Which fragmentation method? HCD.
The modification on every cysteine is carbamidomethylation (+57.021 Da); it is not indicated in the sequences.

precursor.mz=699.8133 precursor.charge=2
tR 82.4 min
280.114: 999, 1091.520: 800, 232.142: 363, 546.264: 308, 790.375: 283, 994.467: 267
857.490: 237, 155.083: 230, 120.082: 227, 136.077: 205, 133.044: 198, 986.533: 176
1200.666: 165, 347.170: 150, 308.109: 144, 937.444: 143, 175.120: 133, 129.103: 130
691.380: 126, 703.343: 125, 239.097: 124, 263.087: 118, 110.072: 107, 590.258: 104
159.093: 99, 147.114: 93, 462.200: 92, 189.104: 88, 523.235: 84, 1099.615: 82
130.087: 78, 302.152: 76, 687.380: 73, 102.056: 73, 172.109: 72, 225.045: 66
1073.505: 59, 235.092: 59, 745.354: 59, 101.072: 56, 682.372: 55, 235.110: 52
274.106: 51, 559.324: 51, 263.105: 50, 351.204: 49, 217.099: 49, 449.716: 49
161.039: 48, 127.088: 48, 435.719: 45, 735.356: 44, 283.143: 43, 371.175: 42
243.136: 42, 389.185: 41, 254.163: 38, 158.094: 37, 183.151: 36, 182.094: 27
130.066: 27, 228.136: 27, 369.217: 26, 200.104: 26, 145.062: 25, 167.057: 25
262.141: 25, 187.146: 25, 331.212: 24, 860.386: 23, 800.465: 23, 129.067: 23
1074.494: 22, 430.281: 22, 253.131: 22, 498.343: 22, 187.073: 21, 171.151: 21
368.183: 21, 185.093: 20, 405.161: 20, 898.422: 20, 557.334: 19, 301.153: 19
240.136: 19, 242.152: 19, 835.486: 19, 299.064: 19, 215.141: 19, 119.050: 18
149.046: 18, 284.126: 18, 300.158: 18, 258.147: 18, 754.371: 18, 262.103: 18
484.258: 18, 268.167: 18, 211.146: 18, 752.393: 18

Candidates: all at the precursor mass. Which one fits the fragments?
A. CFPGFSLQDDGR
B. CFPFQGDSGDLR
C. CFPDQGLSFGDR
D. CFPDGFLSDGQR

Best fit: A
Count of matched b and y ions: 13 for A, 6 for B, 7 for C and 6 for D.

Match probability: 0.99
Matched peaks:
y1 +R	175.12
y2 +G	232.14
y3 +D	347.17
y4 +D	462.20
y5 +Q	590.26
y6 +L	703.34
y7 +S	790.38
y8 +F	937.44
y9 +G	994.47
y10 +P	1091.52
y10++	546.26
b2 +CF	308.11
b3 +P	405.16
y1-NH3	158.09
y10-H2O	1073.51
y10-NH3	1074.49
a1	133.04
a2	280.11
internal PG-CO	127.09
internal PG	155.08
internal FS-H2O	217.10
internal FS	235.11
internal LQ	242.15
internal FPG	302.15
internal PGFS	389.19
immonium Q	101.07
immonium F	120.08